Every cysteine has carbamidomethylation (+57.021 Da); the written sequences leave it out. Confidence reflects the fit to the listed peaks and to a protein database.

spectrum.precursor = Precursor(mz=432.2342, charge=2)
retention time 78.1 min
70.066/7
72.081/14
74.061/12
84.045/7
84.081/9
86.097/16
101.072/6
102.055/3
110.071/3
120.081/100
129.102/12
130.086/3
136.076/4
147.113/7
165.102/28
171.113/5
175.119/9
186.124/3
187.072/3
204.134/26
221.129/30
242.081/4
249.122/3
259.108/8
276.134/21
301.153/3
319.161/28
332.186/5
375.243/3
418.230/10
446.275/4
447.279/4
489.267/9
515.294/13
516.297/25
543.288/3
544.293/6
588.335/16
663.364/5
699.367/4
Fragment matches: 147.113 y1 | 204.134 y2 | 319.161 y3 | 418.230 y4 | 489.267 y5 | 588.335 y6 | 276.134 b2 | 129.102 y1-H2O | 130.086 y1-NH3 | 186.124 y2-H2O | 301.153 y3-H2O | 699.367 y7-NH3 | 259.108 b2-NH3 | 171.113 int. VA | 72.081 imm(V) | 84.045 imm(Q-NH3) | 84.081 imm(K-NH3) | 101.072 imm(Q) | 120.081 imm(F)
Potential peptides: {"FQVAVN[Deamidated]GK": "very strong"}
PTMs: deamidation on N6
Elemental formula: C39H62N10O12
Monoisotopic mass: 862.4549 Da
Mass error: -1.2 ppm
Bonds covered: 6 of 7
Organism: Homo sapiens
Precursor neutral mass: 862.454 Da
Order taken from the database: F1-Q2

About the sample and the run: Source organism: Homo sapiens. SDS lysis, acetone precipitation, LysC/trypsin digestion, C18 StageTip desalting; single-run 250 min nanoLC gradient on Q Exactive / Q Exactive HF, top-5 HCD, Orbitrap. Sample details: material: high-grade serous ovarian tumour tissue; clinical group: high-grade serous ovarian cancer. The protease here was trypsin. The peptide ions were fragmented by HCD.